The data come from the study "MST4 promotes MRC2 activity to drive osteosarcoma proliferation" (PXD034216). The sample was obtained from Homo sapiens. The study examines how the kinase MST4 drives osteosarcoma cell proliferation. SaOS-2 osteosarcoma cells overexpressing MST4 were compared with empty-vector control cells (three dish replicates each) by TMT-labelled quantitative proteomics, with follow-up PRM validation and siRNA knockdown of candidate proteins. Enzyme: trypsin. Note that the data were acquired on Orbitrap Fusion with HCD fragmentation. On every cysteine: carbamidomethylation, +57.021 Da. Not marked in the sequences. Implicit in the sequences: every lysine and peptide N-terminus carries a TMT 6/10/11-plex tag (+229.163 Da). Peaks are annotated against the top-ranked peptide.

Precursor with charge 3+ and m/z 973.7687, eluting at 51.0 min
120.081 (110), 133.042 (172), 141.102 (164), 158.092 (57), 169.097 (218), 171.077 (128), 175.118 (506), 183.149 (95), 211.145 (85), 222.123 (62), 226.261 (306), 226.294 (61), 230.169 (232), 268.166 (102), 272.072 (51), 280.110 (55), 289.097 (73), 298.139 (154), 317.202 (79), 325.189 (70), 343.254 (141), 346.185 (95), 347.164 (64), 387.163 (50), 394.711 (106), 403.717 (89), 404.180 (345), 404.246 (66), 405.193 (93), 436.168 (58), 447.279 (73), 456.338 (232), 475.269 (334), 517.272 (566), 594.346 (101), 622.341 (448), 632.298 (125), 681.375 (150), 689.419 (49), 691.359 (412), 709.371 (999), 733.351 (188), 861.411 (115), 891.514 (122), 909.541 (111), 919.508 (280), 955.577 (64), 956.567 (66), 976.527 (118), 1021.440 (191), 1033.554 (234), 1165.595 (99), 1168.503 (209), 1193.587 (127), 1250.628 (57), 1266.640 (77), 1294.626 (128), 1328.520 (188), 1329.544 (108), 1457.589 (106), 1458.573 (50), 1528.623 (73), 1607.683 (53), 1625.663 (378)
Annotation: 709.371 (b5), 517.272 (y5), 175.118 (y1), 622.341 (b4), 691.359 (b5-H2O), 1625.663 (y14), 475.269 (b3), 919.508 (b7), 1033.554 (b9), 230.169 (cleaved tag), 169.097 (internal PA), 1168.503 (y10), 1021.440 (y9), 1328.520 (y11), 733.351 (y7), 133.042 (immonium C(cam)), 141.102 (internal PA-CO), 298.139 (internal PAE), 681.375 (a5), 1294.626 (b11), 1193.587 (b10), 632.298 (y6), 891.514 (a7), 976.527 (b8), 861.411 (y8), 120.081 (immonium F), 1457.589 (y12), 268.166 (internal PLG), 594.346 (a4), 183.149 (internal PL-CO), 211.145 (internal PL), 317.202 (b1), 1266.640 (a11), 1528.623 (y13), 289.097 (internal CQ), 447.279 (a3), 325.189 (internal PLGG), 347.164 (y3), 158.092 (y1-NH3), 1607.683 (y14-H2O), 387.163 (y4-NH3)
Peptide call: SSAFSPLGGCTPAECFCQTDIGGDR
ID confidence: 0.99
Alternative assignments: none found
Mods: only the fixed ones
Elemental formula: C118[13C]4H188N33[15N]O43S3
Monoisotopic mass: 2918.2836 Da
Intensity explained: 76%
Cleavages seen: 20 of 24
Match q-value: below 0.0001
Protein: A-kinase anchor protein 11 (AKAP11, Q9UKA4)
Protein positions: 452-476
Organism: Homo sapiens
Neutral mass: 2918.284 Da